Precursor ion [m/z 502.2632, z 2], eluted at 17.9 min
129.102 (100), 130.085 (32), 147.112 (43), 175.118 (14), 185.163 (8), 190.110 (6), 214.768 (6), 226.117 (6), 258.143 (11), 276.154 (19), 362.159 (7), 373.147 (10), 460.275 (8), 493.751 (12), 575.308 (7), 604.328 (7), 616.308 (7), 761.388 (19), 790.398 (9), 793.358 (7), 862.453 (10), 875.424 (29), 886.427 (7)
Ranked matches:
- KNWDAIEK (confidence 0.99)
Formula: C45H70N12O14 | Monoisotopic mass: 1002.5134 Da | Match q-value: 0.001 | Protein: SGS domain-containing protein (CELE_D1054.3, Q18949) | Residues: 116-123 | Order not shown by the fragments: A5-I6
Interpreted peaks:
y(1)	147.112
y(2)	276.154
y(4)	460.275
y(5)	575.308
y(6)	761.388
y(7)	875.424
y(1)-H2O	129.102
y(1)-NH3	130.085
y(2)-H2O	258.143
b(2)-NH3	226.117
parent-NH3 2+	493.751
int. WDA	373.147

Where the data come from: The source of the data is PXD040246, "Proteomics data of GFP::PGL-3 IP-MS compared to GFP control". Sample origin: Caenorhabditis elegans. Sample conditions: material: embryos; treatment: heat stress (26 °C); extract: GFP-Trap immunoprecipitation. Digestion enzyme: trypsin. Tandem mass spectra were obtained on Orbitrap Exploris 480 by means of HCD fragmentation.